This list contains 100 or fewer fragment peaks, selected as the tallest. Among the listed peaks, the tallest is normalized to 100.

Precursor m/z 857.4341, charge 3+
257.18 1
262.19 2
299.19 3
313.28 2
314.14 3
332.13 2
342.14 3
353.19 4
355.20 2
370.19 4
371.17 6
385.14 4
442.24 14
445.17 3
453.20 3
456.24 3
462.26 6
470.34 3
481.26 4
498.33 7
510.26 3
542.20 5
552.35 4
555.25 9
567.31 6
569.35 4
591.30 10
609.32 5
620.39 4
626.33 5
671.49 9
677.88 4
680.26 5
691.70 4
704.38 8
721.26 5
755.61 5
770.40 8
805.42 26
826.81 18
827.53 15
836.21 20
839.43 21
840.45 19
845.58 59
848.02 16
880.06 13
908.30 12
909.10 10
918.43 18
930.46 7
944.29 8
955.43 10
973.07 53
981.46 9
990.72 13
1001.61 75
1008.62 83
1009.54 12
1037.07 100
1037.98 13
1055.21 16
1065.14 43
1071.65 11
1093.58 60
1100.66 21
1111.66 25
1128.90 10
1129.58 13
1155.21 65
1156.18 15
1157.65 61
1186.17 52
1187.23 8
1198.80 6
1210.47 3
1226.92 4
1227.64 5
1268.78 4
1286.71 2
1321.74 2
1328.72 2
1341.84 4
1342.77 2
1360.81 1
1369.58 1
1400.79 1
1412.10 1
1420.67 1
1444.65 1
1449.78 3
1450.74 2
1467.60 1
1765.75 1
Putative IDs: {"AQNAIAGEGM[Oxidation]GISH[Carbamidomethyl]ELITLEISSR": "leaning, 65%", "AQNAIAGEGM[Oxidation]GISHE[Carbamidomethyl]LITLEISSR": "doubtful, 10%"}
The site of the modification is ambiguous.
Annotation (first sequence): y2 = 262.19, y4 = 462.26, y5 = 591.30, y6 = 704.38, y7 = 805.42, y8 = 918.43, y11(2+) = 677.88, y12(2+) = 721.26, y15(2+) = 880.06, y16(2+) = 908.30, y17(2+) = 973.07, y18(2+) = 1001.61, y19(2+) = 1037.07, y20(2+) = 1093.58, y21(2+) = 1128.90, y22(2+) = 1186.17, b3 = 314.14, b4 = 385.14, b5 = 498.33, b6 = 569.35, b7 = 626.33, b12 = 1129.58, b15(2+) = 770.40, b16(2+) = 826.81, b19(2+) = 990.72, b20(2+) = 1055.21, b21(2+) = 1111.66, b22(2+) = 1155.21, b23(2+) = 1198.80, y3-17 = 332.13, y4-17 = 445.17, b6-17 = 552.35, b19-18(2+) = 981.46, a5 = 470.34

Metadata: Sample origin: Homo sapiens. Digestion enzyme: trypsin. Spectra from LTQ Orbitrap Velos. Fragments were measured at unit resolution, so match them within 0.5 m/z.